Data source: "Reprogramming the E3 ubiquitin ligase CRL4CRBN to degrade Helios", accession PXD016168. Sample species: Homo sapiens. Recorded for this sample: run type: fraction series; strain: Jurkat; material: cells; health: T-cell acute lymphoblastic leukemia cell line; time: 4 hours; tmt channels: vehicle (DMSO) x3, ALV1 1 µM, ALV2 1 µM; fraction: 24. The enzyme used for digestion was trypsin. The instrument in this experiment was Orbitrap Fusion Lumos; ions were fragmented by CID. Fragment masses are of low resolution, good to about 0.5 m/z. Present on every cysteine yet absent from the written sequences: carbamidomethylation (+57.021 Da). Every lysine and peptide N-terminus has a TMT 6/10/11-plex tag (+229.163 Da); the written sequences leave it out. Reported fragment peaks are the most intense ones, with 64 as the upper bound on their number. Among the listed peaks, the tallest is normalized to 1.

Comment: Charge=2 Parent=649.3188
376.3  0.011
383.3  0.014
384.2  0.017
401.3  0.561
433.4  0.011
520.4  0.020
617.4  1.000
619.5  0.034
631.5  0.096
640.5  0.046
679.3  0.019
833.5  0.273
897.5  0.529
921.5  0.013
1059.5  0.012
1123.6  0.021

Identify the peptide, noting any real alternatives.
M[Oxidation]IEYDPER
Reliability: confident, 99%

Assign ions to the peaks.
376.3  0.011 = ?
383.3  0.014 = y3-H2O
384.2  0.017 = y3-NH3
401.3  0.561 = y3
433.4  0.011 = ?
520.4  0.020 = ?
617.4  1.000 = ?
619.5  0.034 = b3
631.5  0.096 = ?
640.5  0.046 = precursor-H2O^2
679.3  0.019 = y5
833.5  0.273 = ?
897.5  0.529 = b5
921.5  0.013 = y7
1059.5  0.012 = ?
1123.6  0.021 = b7

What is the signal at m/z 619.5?
It is b3 at m/z 619.5: the first 3 residues (MIE), charge 1+.

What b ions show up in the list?
b3, b5 and b7.

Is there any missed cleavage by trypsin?
No missed sites.